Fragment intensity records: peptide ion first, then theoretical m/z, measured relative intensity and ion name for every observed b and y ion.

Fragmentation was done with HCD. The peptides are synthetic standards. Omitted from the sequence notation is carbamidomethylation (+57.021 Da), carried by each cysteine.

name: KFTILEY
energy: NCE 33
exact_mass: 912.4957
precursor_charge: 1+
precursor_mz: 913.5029
MZ|Intensity|Ion
182.081|80|y(1)+
276.171|370|b(2)+
311.124|100|y(2)+
377.218|530|b(3)+
424.208|150|y(3)+
490.302|1000|b(4)+
603.386|680|b(5)+
732.429|740|b(6)+

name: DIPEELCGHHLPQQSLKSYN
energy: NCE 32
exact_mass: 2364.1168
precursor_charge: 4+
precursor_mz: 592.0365
MZ|Intensity|Ion
133.061|1000|y(1)+
229.118|833|b(2)+
296.124|179|y(2)+
383.156|95|y(3)+
466.887|36|b(12)+++
511.251|452|y(4)+
532.772|690|y(9)++
589.314|107|y(10)++
624.335|322|y(5)+
657.844|119|y(11)++
711.367|500|y(6)+
713.009|964|y(18)+++
726.373|48|y(12)++
754.884|119|y(13)++
834.899|131|y(14)++
839.426|190|y(7)+
891.441|107|y(15)++
955.963|214|y(16)++
1020.484|107|y(17)++
1064.537|381|y(9)+
1177.621|60|y(10)+

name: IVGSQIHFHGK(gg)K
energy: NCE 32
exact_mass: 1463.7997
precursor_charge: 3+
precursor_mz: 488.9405
MZ|Intensity|Ion
147.113|240|y(1)+
213.160|130|b(2)+
389.251|80|y(2)+
434.233|70|y(6)++
446.272|160|y(3)+
583.331|160|y(4)+
598.320|140|y(9)++
626.831|1000|y(10)++
676.365|410|y(11)++
730.399|200|y(5)+
867.458|320|y(6)+
980.542|90|y(7)+

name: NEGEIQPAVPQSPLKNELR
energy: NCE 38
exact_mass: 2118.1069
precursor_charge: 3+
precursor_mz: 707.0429
MZ|Intensity|Ion
175.119|70|y(1)+
244.093|470|b(2)+
288.203|150|y(2)+
301.114|140|b(3)+
417.246|20|y(3)+
430.157|210|b(4)+
435.264|30|y(7)++
478.780|60|y(8)++
531.289|70|y(4)+
542.809|40|y(9)++
543.241|30|b(5)+
591.336|520|y(10)++
640.870|60|y(11)++
659.383|60|y(5)+
671.299|20|b(6)+
676.388|20|y(12)++
724.915|90|y(13)++
772.468|30|y(6)+
869.520|310|y(7)+
938.518|20|y(17)++
956.552|280|y(8)+
1084.611|70|y(9)+
1181.664|1000|y(10)+
1280.732|50|y(11)+
1351.769|40|y(12)+
1448.822|120|y(13)+

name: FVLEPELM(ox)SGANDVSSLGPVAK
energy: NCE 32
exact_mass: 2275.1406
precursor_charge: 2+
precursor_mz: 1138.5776
MZ|Intensity|Ion
147.113|90|y(1)+
218.150|150|y(2)+
247.144|720|b(2)+
360.228|350|b(3)+
414.271|140|y(4)+
471.293|480|y(5)+
489.271|190|b(4)+
584.377|150|y(6)+
671.409|210|y(7)+
715.366|40|b(6)+
758.441|340|y(8)+
781.398|60|y(16)++
857.509|210|y(9)+
894.446|1000|y(18)++
972.536|120|y(10)+
1015.509|50|y(20)++
1086.579|210|y(11)+
1157.616|140|y(12)+
1214.638|330|y(13)+
1301.670|510|y(14)+
1448.705|290|y(15)+
1561.789|90|y(16)+
1787.884|410|y(18)+
1916.927|40|y(19)+

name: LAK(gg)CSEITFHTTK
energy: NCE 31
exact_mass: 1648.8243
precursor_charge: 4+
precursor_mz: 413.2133
MZ|Intensity|Ion
147.113|320|y(1)+
185.128|310|b(2)+
214.137|40|b(3)++
243.637|70|y(4)++
248.160|120|y(2)+
294.152|20|b(4)++
317.171|140|y(5)++
326.175|60|y(8)+++
349.208|360|y(3)+
367.695|340|y(6)++
424.237|210|y(7)++
427.266|60|b(3)+
486.267|440|y(4)+
489.242|80|y(11)+++
512.921|50|y(12)+++
532.275|120|y(9)++
612.290|280|y(10)++
633.336|470|y(5)+
651.319|30|b(10)++
734.383|1000|y(6)+
803.372|50|b(6)+
847.467|200|y(7)+
976.510|60|y(8)+
1063.542|70|y(9)+

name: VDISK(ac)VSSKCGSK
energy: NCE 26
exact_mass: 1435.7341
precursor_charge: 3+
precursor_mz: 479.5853
MZ|Intensity|Ion
147.113|40|y(1)+
215.103|190|b(2)+
234.145|20|y(2)+
426.716|20|y(8)++
451.197|20|y(4)+
511.769|110|y(9)++
555.285|620|y(10)++
585.324|10|b(5)+
611.827|880|y(11)++
666.324|20|y(6)+
669.340|1000|y(12)++
753.356|150|y(7)+
852.424|100|y(8)+
1109.562|30|y(10)+

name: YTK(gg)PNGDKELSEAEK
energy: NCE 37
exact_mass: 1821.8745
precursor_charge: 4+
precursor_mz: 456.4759
MZ|Intensity|Ion
147.113|1000|y(1)+
265.118|300|b(2)+
276.155|270|y(2)+
347.193|540|y(3)+
476.235|280|y(4)+
507.256|300|b(3)+
553.272|90|y(10)++
563.267|590|y(5)+
610.294|110|y(11)++
658.820|300|y(12)++
676.351|480|y(6)+
805.394|320|y(7)+
933.489|120|y(8)+
1105.537|90|y(10)+
1219.580|110|y(11)+

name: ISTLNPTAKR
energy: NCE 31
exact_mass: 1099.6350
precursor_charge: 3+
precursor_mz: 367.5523
MZ|Intensity|Ion
175.119|290|y(1)+
201.123|70|b(2)+
238.153|50|y(4)++
286.679|180|y(5)++
302.171|30|b(3)+
303.214|30|y(2)+
343.701|130|y(6)++
374.251|60|y(3)+
400.243|50|y(7)++
450.767|30|y(8)++
475.299|90|y(4)+
494.283|100|y(9)++
572.352|1000|y(5)+
686.394|480|y(6)+
799.478|110|y(7)+

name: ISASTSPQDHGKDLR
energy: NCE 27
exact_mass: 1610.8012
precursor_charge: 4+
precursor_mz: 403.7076
MZ|Intensity|Ion
175.119|60|y(1)+
201.123|80|b(2)+
288.203|200|y(2)+
355.853|350|y(9)+++
363.206|150|y(6)++
384.863|30|y(10)+++
403.230|40|y(3)+
420.720|80|y(7)++
484.749|210|y(8)++
531.325|20|y(4)+
533.275|1000|y(9)++
576.791|210|y(10)++
588.346|100|y(5)+
627.315|110|y(11)++
670.831|260|y(12)++
706.350|10|y(13)++
725.405|90|y(6)+
840.432|80|y(7)+

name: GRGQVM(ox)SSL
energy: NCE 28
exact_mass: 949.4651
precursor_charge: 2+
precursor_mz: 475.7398
MZ|Intensity|Ion
132.102|320|y(1)+
214.130|30|b(2)+
219.134|470|y(2)+
249.643|60|b(5)++
271.151|30|b(3)+
306.166|170|y(3)+
323.160|390|b(6)++
366.677|150|b(7)++
399.210|140|b(4)+
410.193|110|b(8)++
453.201|80|y(4)+
498.278|630|b(5)+
552.270|10|y(5)+
645.314|1000|b(6)+
732.346|500|b(7)+
737.350|20|y(7)+
819.378|410|b(8)+

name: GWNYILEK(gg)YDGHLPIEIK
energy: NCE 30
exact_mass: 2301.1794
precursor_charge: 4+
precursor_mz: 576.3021
MZ|Intensity|Ion
147.113|200|y(1)+
244.108|950|b(2)+
260.197|380|y(2)+
300.192|90|y(5)++
341.194|20|y(9)+++
356.734|30|y(6)++
358.151|200|b(3)+
389.239|90|y(3)+
425.263|40|y(7)++
453.774|160|y(8)++
476.261|40|y(11)+++
502.324|40|y(4)+
511.287|100|y(9)++
519.275|50|y(12)+++
521.214|140|b(4)+
556.970|260|y(13)+++
592.819|280|y(10)++
594.665|90|y(14)+++
599.376|720|y(5)+
634.298|70|b(5)+
649.019|100|y(15)+++
687.033|70|y(16)+++
712.460|130|y(6)+
713.888|400|y(11)++
747.382|20|b(6)+
778.409|500|y(12)++
834.951|1000|y(13)++
849.519|20|y(7)+
876.425|30|b(7)+
891.493|560|y(14)++
900.939|10|b(14)++
906.541|70|y(8)+
973.025|20|y(15)++
1021.568|60|y(9)+
1184.631|100|y(10)+

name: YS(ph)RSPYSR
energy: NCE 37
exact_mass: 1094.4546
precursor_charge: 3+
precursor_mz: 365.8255
MZ|Intensity|Ion
175.119|1000|y(1)+
261.637|280|y(4)++
262.151|820|y(2)+
305.153|70|y(5)++
383.204|300|y(6)++
425.214|790|y(3)+
522.267|820|y(4)+
609.299|570|y(5)+

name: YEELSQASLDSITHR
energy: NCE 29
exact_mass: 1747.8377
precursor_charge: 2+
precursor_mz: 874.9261
MZ|Intensity|Ion
175.119|240|y(1)+
293.113|680|b(2)+
312.178|110|y(2)+
413.226|360|y(3)+
422.156|850|b(3)+
526.310|80|y(4)+
535.240|200|b(4)+
607.810|140|y(11)++
613.342|360|y(5)+
622.272|130|b(5)+
664.352|250|y(12)++
728.369|350|y(6)+
728.873|260|y(13)++
750.330|90|b(6)+
793.394|70|y(14)++
821.368|130|b(7)+
841.453|240|y(7)+
928.485|1000|y(8)+
999.522|950|y(9)+
1127.580|570|y(10)+
1214.612|1000|y(11)+
1327.696|250|y(12)+
1456.739|180|y(13)+
1574.733|50|b(14)+